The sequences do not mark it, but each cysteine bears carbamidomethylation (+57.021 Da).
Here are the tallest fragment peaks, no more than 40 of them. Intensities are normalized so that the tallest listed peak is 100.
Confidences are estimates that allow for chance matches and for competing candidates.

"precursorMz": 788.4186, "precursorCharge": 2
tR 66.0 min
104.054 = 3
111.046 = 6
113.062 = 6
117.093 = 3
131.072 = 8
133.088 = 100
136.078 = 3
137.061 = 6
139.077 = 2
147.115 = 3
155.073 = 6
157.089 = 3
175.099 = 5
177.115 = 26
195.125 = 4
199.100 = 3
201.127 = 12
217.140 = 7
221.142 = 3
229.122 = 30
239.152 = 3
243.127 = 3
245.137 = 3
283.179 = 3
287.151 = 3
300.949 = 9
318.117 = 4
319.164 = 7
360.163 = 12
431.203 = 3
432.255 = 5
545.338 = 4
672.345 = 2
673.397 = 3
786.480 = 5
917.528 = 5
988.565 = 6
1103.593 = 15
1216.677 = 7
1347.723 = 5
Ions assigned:
- y1 +K, 147.12
- y3 +GD, 319.16
- y4 +I, 432.26
- y5 +I, 545.34
- y6 +Q, 673.40
- y7 +I, 786.48
- y8 +M, 917.53
- y9 +A, 988.57
- y10 +D, 1103.59
- y11 +L, 1216.68
- y12 +M, 1347.72
- b2 +VE, 229.12
- b3 +M, 360.16
- a2, 201.13
- int DAM, 318.12
- int MLDA, 431.20
- M immonium, 104.05
Candidates:
- VEMLDAMIQIIGDK: very strong
Modified residues: none | Formula: C68H118N16O22S2 | Calculated mass: 1574.8048 Da | Intensity explained: 37% | Cleavages seen: 11 of 13 | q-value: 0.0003 | Organism: Carnobacterium divergens | Residues whose order the peaks leave open: V1-E2, G12-D13

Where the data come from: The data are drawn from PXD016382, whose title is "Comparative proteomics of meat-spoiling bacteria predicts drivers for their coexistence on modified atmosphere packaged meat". The sample: material: bacterial cells; medium: meat simulation medium; time: exponential growth phase. The sample was digested using trypsin. MS2 spectra: HCD, acquired on Q Exactive HF-X.